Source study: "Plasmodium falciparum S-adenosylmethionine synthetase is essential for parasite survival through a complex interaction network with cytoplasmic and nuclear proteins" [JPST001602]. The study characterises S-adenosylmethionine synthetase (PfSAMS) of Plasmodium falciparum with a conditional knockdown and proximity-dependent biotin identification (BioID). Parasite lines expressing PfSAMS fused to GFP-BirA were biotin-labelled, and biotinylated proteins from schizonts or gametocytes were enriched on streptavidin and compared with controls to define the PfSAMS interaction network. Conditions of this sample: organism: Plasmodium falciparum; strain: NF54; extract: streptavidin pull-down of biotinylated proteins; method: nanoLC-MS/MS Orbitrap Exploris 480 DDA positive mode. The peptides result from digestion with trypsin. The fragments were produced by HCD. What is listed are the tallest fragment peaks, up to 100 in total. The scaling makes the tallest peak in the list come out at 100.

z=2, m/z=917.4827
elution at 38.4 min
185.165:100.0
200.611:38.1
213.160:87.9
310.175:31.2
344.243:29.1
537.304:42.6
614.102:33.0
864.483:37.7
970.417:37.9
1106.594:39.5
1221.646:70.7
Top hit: VLEDGVDEIDLVINYK [0.90]
PTMs: none | Calculated monoisotopic mass: 1832.9408 Da | Intensity explained: 75% | Bond coverage: 6 of 15 | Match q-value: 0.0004 | Order not shown by the fragments: V1-L2, E3-V6, E8-I9, D10-V12, I13-N14, Y15-K16
Peak identities: 185.165 (a2) | 213.160 (b2) | 310.175 (y2) | 537.304 (y4) | 864.483 (y7) | 1106.594 (y9) | 1221.646 (y10)